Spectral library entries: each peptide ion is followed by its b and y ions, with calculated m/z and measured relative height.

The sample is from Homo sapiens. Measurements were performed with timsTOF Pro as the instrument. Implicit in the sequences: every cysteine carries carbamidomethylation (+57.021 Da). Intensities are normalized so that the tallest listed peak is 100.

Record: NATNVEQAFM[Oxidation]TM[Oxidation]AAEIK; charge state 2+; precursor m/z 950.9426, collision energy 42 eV
1) 260.20;62 [y2]
2) 287.14;73 [b3]
3) 389.24;75 [y3]
4) 401.18;13 [b4]
5) 460.28;60 [y4]
6) 500.25;100 [b5]
7) 531.31;71 [y5]
8) 629.29;88 [b6]
9) 678.35;11 [y6]
10) 757.35;37 [b7]
11) 779.40;53 [y7]
12) 828.38;83 [b8]
13) 926.43;42 [y8]
14) 975.45;62 [b9]
15) 1073.50;43 [y9]
16) 1122.49;38 [b10]
17) 1144.54;30 [y10]
18) 1223.54;41 [b11]
19) 1272.60;35 [y11]
20) 1401.64;48 [y12]
21) 1614.75;26 [y14]

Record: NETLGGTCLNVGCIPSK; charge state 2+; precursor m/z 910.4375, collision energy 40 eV
1) 234.14;23 [y2]
2) 244.09;78 [b2]
3) 331.20;100 [y3]
4) 345.14;97 [b3]
5) 444.28;35 [y4]
6) 458.22;36 [b4]
7) 515.25;30 [b5]
8) 572.27;54 [b6]
9) 604.31;42 [y5]
10) 661.33;39 [y6]
11) 673.32;34 [b7]
12) 760.40;25 [y7]
13) 833.35;16 [b8]
14) 874.45;36 [y8]
15) 946.43;42 [b9]
16) 987.53;30 [y9]
17) 1060.47;22 [b10]
18) 1147.56;33 [y10]
19) 1159.54;25 [b11]
20) 1216.56;32 [b12]
21) 1248.61;30 [y11]
22) 1362.65;52 [y13]
23) 1376.59;31 [b13]
24) 1475.73;28 [y14]
25) 1489.68;25 [b14]
26) 1576.78;14 [y15]
27) 1673.76;14 [b16]

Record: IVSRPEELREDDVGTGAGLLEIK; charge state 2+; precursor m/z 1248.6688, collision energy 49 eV
1) 389.24;100 [y3]
2) 800.49;81 [y8]
3) 811.43;47 [b7]
4) 901.54;100 [y9]
5) 958.56;23 [y10]
6) 1057.63;42 [y11]
7) 1172.65;49 [y12]
8) 1324.69;40 [b11]

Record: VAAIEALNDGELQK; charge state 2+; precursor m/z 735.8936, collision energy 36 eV
1) 242.15;92 [b3]
2) 275.17;40 [y2]
3) 355.23;82 [b4]
4) 388.26;22 [y3]
5) 484.28;78 [b5]
6) 517.30;48 [y4]
7) 555.31;63 [b6]
8) 574.32;47 [y5]
9) 668.40;40 [b7]
10) 689.35;94 [y6]
11) 803.39;85 [y7]
12) 916.47;77 [y8]
13) 954.49;33 [b10]
14) 987.51;100 [y9]
15) 1083.53;26 [b11]
16) 1116.55;90 [y10]
17) 1229.64;44 [y11]
18) 1300.67;43 [y12]

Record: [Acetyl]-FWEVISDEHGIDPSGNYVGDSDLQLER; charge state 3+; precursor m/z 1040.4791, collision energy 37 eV
1) 304.16;49 [y2]
2) 376.17;82 [b2]
3) 417.25;52 [y3]
4) 505.21;92 [b3]
5) 516.75;68 [y9^2]
6) 545.30;44 [y4]
7) 566.29;87 [y10^2]
8) 604.28;60 [b4]
9) 647.82;58 [y11^2]
10) 658.39;35 [y5]
11) 678.32;40 [b11^2]
12) 704.84;37 [y12^2]
13) 717.36;81 [b5]
14) 733.35;41 [y13^2]
15) 735.83;52 [b12^2]
16) 773.42;29 [y6]
17) 804.39;25 [b6]
18) 825.39;85 [y15^2]
19) 860.45;31 [y7]
20) 882.91;43 [y16^2]
21) 913.41;54 [b16^2]
22) 919.42;30 [b7]
23) 939.45;9 [y17^2]
24) 967.96;52 [y18^2]
25) 975.47;37 [y8]
26) 994.94;100 [b17^2]
27) 1032.50;83 [y9]
28) 1036.49;47 [y19^2]
29) 1044.47;66 [b18^2]
30) 1048.46;35 [b8]
31) 1131.56;26 [y10]
32) 1158.52;52 [y21^2]
33) 1202.04;87 [y22^2]
34) 1242.54;23 [b10]
35) 1258.58;33 [y23^2]
36) 1308.11;31 [y24^2]
37) 1355.63;19 [b11]
38) 1372.64;19 [y25^2]
39) 1408.64;42 [b25^2]
40) 1465.68;31 [y26^2]
41) 1470.65;10 [b12]

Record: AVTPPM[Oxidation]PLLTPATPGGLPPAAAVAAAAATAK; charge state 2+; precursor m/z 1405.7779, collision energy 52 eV
1) 461.27;47 [y5]
2) 532.31;52 [y6]
3) 603.35;42 [y7]
4) 613.30;52 [b6]
5) 674.38;100 [y8]
6) 773.45;57 [y9]
7) 823.44;35 [b8]
8) 844.49;56 [y10]
9) 915.53;21 [y11]
10) 936.52;22 [b9]
11) 1037.57;51 [b10]
12) 1134.62;9 [b11]
13) 1180.67;77 [y14]
14) 1205.66;35 [b12]
15) 1306.71;21 [b13]
16) 1407.80;66 [y17]
17) 1504.85;29 [y18]
18) 1630.89;22 [b17]

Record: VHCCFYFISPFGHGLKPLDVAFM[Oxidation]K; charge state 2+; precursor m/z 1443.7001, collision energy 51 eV
1) 441.22;100 [y3]
2) 512.25;74 [y4]
3) 611.32;80 [y5]
4) 704.26;52 [b5]
5) 867.33;39 [b6]
6) 936.49;30 [y8]
7) 1014.40;35 [b7]
8) 1064.58;79 [y9]
9) 1127.48;17 [b8]

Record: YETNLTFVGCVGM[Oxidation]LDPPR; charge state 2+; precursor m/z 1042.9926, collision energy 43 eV
1) 272.17;27 [y2]
2) 293.11;46 [b2]
3) 369.22;100 [y3]
4) 394.16;39 [b3]
5) 484.25;31 [y4]
6) 508.20;28 [b4]
7) 597.34;35 [y5]
8) 621.29;45 [b5]
9) 722.34;33 [b6]
10) 744.37;27 [y6]
11) 801.39;28 [y7]
12) 869.40;7 [b7]
13) 900.46;22 [y8]
14) 968.47;43 [b8]
15) 1025.49;17 [b9]
16) 1060.49;29 [y9]
17) 1117.51;46 [y10]
18) 1185.52;13 [b10]
19) 1216.58;34 [y11]
20) 1363.65;14 [y12]
21) 1464.70;6 [y13]
22) 1488.65;14 [b13]
23) 1577.78;43 [y14]